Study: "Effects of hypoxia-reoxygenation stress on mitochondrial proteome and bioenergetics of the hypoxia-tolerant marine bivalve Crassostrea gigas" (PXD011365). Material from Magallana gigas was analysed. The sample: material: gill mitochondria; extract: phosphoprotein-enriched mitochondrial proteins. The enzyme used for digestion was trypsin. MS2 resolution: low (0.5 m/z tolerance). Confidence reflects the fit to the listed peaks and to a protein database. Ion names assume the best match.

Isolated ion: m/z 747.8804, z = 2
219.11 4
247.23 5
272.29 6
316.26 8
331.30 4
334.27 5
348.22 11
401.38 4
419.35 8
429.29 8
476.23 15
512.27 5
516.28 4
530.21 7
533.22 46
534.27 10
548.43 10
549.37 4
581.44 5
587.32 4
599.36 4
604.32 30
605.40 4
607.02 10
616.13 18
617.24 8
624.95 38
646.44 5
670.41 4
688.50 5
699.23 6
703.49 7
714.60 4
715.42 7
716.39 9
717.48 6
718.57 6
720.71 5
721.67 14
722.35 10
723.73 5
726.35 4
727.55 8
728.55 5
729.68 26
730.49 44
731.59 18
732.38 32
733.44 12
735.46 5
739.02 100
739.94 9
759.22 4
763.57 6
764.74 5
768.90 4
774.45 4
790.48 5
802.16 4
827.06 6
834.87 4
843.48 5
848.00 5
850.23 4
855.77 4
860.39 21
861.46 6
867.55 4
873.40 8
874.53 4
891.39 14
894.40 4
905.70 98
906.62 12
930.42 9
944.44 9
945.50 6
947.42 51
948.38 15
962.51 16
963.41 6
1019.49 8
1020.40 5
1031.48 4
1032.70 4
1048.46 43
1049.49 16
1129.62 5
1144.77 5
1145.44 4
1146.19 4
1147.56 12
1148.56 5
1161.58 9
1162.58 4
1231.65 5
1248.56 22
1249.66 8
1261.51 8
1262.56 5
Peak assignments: y3 at 348.22, y5 at 476.23, y6 at 533.22, y7 at 604.32, y8 at 732.38, y9 at 860.39, y10 at 947.42, y11 at 1048.46, y12 at 1161.58, y13 at 1248.56, y13++ at 624.95, b2 at 247.23, b3 at 334.27, b5 at 548.43, b8 at 891.39, b9 at 962.51, b10 at 1019.49, b12 at 1147.56, b13 at 1261.51, y7-NH3 at 587.32, y10-NH3 at 930.42, y11-NH3 at 1031.48, y13-NH3 at 1231.65, b4-H2O at 429.29, b5-H2O at 530.21, b8-H2O at 873.40, b9-H2O at 944.44, b12-H2O at 1129.62, a2 at 219.11, y4 or a4 at 419.35, precursor-H2O++ at 739.02, y6 13C at 534.27, b5 13C at 549.37, y7 13C at 605.40, y8 13C at 733.44, y9 13C at 861.46, y10 13C at 948.38, b9 13C at 963.41, b10 13C at 1020.40, y11 13C at 1049.49, b12 13C at 1148.56, y12 13C at 1162.58, y13 13C at 1249.66, b13 13C at 1262.56
ID: FVSLTSQQAGGANSK (prob. 99%)
Modifications: none
Theoretical neutral mass: 1493.7474 Da
Mass error: -0.8 ppm
Explained intensity: 57%
Backbone bonds with an ion: 11 of 14
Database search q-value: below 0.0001
Measured neutral mass: 1493.746 Da